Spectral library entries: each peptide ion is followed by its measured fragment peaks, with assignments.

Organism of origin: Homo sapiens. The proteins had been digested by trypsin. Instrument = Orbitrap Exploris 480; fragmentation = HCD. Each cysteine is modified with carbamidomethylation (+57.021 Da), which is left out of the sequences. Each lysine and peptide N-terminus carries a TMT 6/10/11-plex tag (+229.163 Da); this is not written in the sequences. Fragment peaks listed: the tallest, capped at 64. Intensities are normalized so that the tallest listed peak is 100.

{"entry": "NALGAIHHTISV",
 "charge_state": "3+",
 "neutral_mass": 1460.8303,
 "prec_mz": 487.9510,
 "msms": [[110.071, 95, "immonium H"], [110.080, 6], [115.086, 4], [118.086, 28, "y1+"], [120.081, 14], [136.076, 9], [143.118, 41], [159.112, 18], [173.129, 5], [175.119, 13], [193.109, 5], [203.556, 4], [205.118, 32, "y2+"], [221.103, 9, "internal HT-H2O"], [230.170, 100, "tag ion"], [239.114, 13, "internal HT"], [248.181, 15], [257.169, 4], [275.126, 9, "internal HH"], [313.243, 5], [314.134, 4], [329.236, 5], [330.269, 11], [343.254, 10], [344.214, 16, "b1+"], [349.635, 4], [376.222, 5], [376.276, 44], [386.261, 16], [387.259, 14, "a2+"], [415.250, 42, "b2+"], [421.217, 4], [437.037, 4], [453.770, 14, "b7++"], [475.342, 5], [503.292, 5], [504.335, 17], [505.322, 7], [508.296, 6], [514.335, 5], [522.300, 9, "b8++"], [522.811, 5], [528.345, 9], [529.335, 5], [550.326, 5], [550.815, 13, "y11-H2O++"], [562.313, 7], [563.821, 14, "b9-H2O++"], [572.821, 6, "b9++"], [573.316, 10], [585.357, 27, "b4+"], [617.308, 4], [628.395, 8, "a5+"], [632.341, 7], [653.351, 4], [656.393, 47, "b5+"], [688.402, 5], [769.476, 44, "b6+"], [820.433, 5], [821.450, 7], [878.529, 4], [879.545, 4], [906.535, 26, "b7+"], [953.479, 12]]}
Estimated probability: 0.99